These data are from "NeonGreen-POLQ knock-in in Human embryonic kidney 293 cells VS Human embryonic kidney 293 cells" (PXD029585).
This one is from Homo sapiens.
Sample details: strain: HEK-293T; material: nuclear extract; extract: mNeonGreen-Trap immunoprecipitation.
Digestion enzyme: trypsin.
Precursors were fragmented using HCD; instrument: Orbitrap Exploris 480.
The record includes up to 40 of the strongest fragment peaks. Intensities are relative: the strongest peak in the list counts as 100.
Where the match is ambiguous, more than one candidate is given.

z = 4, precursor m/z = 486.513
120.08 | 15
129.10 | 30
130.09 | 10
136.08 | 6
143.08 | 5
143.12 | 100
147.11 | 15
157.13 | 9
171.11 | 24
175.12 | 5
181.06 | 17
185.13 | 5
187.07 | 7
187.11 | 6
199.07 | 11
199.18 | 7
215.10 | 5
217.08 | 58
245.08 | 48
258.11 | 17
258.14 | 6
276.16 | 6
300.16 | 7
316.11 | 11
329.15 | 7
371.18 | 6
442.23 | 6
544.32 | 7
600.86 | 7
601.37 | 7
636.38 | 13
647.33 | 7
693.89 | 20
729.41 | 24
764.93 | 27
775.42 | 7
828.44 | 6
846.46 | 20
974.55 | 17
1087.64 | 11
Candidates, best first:
1. AVDEAADALLKAKEELEK (confident)
Mods: none
Explained intensity: 88%
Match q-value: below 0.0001
Order not shown by the fragments: A1-V2, D3-E4, E14-L16
Fragment assignments: y1-H2O at 129.10 | y1-NH3 at 130.09 | int(AA) at 143.08 | a2 at 143.12 | y1 at 147.11 | int(AL-CO) at 157.13 | b2 at 171.11 | int(AL) at 185.13 | int(AD) at 187.07 | int(VD-CO) at 187.11 | int(VD) at 215.10 | int(DE-CO) at 217.08 | int(DE) at 245.08 | int(AAD) at 258.11 | a3 at 258.14 | y2 at 276.16 | int(DAL) at 300.16 | int(DEA) at 316.11 | int(AADA) at 329.15 | y9(2+) at 544.32 | y10(2+) at 600.86 | y10(2+) isotope at 601.37 | y11(2+) at 636.38 | y5 at 647.33 | y12(2+) at 693.89 | y13(2+) at 729.41 | y14(2+) at 764.93 | y6 at 775.42 | y7-H2O at 828.44 | y7 at 846.46 | y8 at 974.55 | y9 at 1087.64